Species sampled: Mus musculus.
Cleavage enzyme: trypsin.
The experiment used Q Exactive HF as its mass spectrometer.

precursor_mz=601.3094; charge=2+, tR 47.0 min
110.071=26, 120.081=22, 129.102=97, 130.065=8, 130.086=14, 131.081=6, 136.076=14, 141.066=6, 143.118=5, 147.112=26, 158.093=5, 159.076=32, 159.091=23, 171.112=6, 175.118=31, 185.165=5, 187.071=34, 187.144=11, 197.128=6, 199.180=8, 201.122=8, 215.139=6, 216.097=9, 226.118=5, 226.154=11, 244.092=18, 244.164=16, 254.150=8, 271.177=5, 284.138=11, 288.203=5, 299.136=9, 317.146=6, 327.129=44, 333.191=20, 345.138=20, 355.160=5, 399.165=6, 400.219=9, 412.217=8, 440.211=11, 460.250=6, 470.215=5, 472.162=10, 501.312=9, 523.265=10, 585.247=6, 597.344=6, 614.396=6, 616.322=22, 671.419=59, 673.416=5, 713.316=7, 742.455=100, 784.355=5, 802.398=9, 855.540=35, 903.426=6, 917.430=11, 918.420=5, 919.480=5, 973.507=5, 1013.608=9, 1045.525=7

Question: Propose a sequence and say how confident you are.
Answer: GVKDWPWWK
Match confidence: 99%

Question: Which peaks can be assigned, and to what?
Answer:
- y1, 147.11
- y2, 333.19
- y4, 616.32
- y5, 802.40
- y6, 917.43
- y7, 1045.53
- y7++, 523.27
- b4, 400.22
- y1-NH3, 130.09
- a2, 129.10
- internal DWP, 399.17
- internal WPW, 470.22
- internal DWPW, 585.25
- immonium W, 159.09

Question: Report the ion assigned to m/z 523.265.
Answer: Ion: y7++. m/z: 523.265. Corresponds to the last 7 residues (KDWPWWK), charge 2+.

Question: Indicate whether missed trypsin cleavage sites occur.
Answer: 1 (after K3).